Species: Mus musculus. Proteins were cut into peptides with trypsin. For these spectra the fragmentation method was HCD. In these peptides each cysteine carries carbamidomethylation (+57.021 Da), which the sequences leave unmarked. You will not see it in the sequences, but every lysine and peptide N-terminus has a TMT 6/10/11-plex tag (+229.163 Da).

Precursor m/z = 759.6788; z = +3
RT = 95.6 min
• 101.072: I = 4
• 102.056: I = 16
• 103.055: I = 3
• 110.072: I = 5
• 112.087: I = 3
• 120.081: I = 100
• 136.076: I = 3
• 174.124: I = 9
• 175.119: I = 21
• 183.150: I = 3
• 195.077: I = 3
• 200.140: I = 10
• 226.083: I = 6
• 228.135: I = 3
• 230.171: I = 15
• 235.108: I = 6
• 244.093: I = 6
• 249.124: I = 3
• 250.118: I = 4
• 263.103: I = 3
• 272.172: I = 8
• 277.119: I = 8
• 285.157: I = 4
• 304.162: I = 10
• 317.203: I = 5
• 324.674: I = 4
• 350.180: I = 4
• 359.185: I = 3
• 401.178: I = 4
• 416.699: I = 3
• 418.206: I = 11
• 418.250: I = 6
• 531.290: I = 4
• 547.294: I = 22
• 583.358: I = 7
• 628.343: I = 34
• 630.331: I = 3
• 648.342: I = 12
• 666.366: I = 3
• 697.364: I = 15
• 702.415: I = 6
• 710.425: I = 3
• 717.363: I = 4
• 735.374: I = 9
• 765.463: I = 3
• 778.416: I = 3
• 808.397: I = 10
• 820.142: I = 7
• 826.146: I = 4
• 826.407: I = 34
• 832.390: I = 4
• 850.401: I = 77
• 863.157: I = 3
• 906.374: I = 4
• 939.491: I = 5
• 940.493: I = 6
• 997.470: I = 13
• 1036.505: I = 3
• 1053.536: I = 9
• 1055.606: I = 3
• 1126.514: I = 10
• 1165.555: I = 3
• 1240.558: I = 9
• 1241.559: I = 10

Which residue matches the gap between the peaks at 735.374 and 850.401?
The distance between the peaks is 115.027, which fits the residue mass of aspartate (D), 115.027.

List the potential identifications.
STETSDFENIES(+79.97)PLNER (prob. 99%)

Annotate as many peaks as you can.
102.056 = imm. E; 112.087 = imm. R-17; 120.081 = imm. F; 175.119 = y1; 200.140 = internal-NI-28; 226.083 = internal-EN-18; 228.135 = internal-NI; 230.171 = whole tag; 235.108 = internal-DF-28; 244.093 = internal-EN; 249.124 = internal-FE-28; 263.103 = internal-DF; 277.119 = internal-FE; 304.162 = y2; 317.203 = b1; 401.178 = y3-17; 418.206 = y3; 418.250 = b2; 531.290 = y4; 547.294 = b3; 628.343 = y5; 630.331 = b4-18; 648.342 = b4; 697.364 = y6-98; 717.363 = b5-18; 735.374 = b5; 826.407 = y7-98; 832.390 = b6-18; 850.401 = b6; 906.374 = y7-18; 939.491 = y8-98; 940.493 = y8-98 isotope; 997.470 = b7; 1053.536 = y9-98; 1126.514 = b8; 1240.558 = b9; 1241.559 = b9 isotope